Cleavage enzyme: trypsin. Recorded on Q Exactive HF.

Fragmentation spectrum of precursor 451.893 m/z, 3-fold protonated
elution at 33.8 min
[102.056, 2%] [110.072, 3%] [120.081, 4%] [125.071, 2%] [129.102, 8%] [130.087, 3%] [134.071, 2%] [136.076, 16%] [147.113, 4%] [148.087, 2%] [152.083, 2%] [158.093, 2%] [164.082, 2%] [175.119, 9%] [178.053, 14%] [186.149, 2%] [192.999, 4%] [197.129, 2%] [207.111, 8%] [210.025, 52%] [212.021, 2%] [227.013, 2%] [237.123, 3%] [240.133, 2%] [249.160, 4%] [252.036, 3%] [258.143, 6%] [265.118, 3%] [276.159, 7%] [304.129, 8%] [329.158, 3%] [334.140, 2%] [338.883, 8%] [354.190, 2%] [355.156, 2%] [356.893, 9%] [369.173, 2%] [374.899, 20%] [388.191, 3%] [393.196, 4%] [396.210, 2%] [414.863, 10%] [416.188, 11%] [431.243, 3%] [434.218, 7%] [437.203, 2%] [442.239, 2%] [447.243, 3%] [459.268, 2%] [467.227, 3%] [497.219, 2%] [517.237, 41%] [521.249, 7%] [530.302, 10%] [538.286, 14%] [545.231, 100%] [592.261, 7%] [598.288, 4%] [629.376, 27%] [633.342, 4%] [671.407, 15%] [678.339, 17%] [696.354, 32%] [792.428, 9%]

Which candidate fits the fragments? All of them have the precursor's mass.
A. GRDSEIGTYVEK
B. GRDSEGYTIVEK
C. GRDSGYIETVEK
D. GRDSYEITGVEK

A = GRDSEIGTYVEK.

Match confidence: very high
What each peak is: imm E (102.056); y(1)-H2O (129.102); y(1)-NH3 (130.087); imm Y (136.076); y(1) (147.113); y(2)-H2O (258.143); y(2) (276.159); b(3) (329.158); a(4) (388.191); b(4) (416.188); a(5) (517.237); y(4) (538.286); b(5) (545.231); y(6)-H2O (678.339); y(6) (696.354)